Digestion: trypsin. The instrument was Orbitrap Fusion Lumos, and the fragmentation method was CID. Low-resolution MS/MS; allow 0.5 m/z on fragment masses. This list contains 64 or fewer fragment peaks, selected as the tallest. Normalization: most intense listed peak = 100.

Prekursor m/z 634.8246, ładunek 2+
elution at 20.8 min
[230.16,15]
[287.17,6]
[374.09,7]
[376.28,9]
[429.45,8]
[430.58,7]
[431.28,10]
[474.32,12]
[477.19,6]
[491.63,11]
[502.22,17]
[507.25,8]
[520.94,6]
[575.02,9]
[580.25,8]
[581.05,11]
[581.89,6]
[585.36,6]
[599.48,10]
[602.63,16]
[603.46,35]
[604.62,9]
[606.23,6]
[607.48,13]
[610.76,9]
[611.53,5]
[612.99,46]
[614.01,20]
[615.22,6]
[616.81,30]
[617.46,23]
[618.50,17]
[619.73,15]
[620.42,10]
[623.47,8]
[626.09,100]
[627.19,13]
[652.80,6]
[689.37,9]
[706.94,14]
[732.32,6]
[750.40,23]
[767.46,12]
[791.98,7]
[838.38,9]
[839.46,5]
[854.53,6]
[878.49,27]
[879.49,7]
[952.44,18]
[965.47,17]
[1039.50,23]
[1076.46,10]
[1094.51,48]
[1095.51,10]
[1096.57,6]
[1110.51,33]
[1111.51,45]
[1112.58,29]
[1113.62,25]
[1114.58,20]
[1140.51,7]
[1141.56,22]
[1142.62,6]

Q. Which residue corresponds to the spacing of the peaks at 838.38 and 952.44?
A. With a residue mass of 114.04, asparagine (N) matches the gap of 114.06.

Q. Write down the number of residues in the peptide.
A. Length: 9 residues.

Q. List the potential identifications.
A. [TMT6plex]-SNATFQSER
Estimated confidence: almost certain, 99%

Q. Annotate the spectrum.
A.
* 767.46 = y6
* 838.38 = y7
* 952.44 = y8
* 477.19 = y8++
* 431.28 = b2
* 502.22 = b3
* 603.46 = b4
* 750.40 = b5
* 878.49 = b6
* 965.47 = b7
* 1094.51 = b8
* 287.17 = y2-NH3
* 374.09 = y3-NH3
* 585.36 = b4-H2O
* 732.32 = b5-H2O
* 1076.46 = b8-H2O
* 474.32 = a3
* 626.09 = precursor-H2O++
* 604.62 = b4 13C
* 839.46 = y7 13C
* 879.49 = b6 13C
* 1095.51 = b8 13C